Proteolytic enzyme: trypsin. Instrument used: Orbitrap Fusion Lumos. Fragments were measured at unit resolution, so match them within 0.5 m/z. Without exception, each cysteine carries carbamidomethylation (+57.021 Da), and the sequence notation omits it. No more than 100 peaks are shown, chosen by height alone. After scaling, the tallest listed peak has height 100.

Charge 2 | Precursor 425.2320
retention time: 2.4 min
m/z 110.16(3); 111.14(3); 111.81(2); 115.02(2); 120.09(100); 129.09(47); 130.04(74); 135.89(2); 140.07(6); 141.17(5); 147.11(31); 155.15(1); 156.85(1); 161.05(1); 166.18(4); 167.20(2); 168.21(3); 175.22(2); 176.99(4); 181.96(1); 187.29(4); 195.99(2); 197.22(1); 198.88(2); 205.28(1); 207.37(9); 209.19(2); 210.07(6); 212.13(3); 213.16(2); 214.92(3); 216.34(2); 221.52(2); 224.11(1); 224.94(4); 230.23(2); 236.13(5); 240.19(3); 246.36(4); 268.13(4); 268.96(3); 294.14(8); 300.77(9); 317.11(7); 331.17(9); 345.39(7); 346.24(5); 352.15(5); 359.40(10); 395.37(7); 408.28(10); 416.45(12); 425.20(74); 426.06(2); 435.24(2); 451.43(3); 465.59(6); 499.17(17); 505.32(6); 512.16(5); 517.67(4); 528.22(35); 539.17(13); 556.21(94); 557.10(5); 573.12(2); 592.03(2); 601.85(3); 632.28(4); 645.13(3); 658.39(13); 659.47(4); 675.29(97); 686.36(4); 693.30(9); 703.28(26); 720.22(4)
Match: RTSPGGFK
Est. probability: 99%
Modified residues: none | Formula: C37H60N12O11 | Calculated mass: 848.4505 Da | Mass error: -1.2 ppm | Share of listed intensity explained: 53% | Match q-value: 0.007 | Residues the ladder does not order: T2-S3
Annotation: 147.11 y1 +K | 294.14 y2 +F | 408.28 y4 +GG | 505.32 y5 +P | 693.30 y7 +TS | 499.17 b5 | 556.21 b6 +G | 703.28 b7 +F | 130.04 y1-NH3 | 240.19 b2-H2O | 539.17 b6-NH3 | 686.36 b7-NH3 | 129.09 a1 | 317.11 a3 | 416.45 prec-H2O^2 | 120.09 imm(F) | 557.10 b6 iso1